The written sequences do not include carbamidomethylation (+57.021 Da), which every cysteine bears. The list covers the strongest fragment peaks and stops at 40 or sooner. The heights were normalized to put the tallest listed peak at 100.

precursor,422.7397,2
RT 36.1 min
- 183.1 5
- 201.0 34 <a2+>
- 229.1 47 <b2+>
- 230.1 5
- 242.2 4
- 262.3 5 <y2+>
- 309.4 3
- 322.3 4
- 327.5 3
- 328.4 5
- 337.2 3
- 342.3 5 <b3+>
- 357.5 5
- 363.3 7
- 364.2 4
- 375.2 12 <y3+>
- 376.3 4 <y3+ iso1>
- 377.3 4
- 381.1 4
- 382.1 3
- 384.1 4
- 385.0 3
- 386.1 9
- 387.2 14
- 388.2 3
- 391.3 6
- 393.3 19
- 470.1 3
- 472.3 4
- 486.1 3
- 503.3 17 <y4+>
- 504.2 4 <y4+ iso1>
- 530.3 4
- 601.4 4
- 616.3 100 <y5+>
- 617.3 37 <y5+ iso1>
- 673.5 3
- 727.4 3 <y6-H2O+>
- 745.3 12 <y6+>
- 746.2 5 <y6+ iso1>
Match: VEIQLDK - 99%
Modifications: none | Formula: C37H65N9O13 | Calculated monoisotopic mass: 843.4702 Da | Species: Pseudomonas putida | Observed mass: 843.465 Da | Residues whose order the peaks leave open: D6-K7

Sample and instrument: Taxon: Pseudomonas putida KT2440. The enzyme used for digestion was trypsin. The fragmentation method was CID, and the measurements were made on LTQ Orbitrap Velos. Fragment masses are of low resolution, good to about 0.5 m/z.